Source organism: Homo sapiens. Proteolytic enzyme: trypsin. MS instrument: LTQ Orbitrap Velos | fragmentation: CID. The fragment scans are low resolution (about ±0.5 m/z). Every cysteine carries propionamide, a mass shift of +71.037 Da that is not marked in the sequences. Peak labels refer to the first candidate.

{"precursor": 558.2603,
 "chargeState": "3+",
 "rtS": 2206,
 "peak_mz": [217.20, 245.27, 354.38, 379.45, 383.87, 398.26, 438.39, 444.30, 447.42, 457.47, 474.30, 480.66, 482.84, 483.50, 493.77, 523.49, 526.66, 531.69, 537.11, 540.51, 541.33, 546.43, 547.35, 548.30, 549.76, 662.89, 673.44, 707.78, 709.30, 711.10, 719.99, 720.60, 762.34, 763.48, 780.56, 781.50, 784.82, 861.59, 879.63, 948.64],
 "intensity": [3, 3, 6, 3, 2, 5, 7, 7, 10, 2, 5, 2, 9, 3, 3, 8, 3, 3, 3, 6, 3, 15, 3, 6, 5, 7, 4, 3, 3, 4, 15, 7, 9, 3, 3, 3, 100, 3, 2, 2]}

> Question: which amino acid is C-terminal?
Serine [S].

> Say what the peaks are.
709.30 -> y6 | 354.38 -> b6^2 | 447.42 -> b8^2 +SV | 482.84 -> b9^2 +A | 719.99 -> b13^2 | 784.82 -> b14^2 +E | 523.49 -> b14^3 | 762.34 -> y7-18 | 763.48 -> y7-18 M+1

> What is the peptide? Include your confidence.
KHISQISVAEDDDES (99%)

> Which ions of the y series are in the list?
y6.

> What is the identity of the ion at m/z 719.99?
That peak, m/z 719.99, is b13^2: the first 13 residues (KHISQISVAEDDD), charge 2+.

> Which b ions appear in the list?
b6, b8, b9, b13 and b14.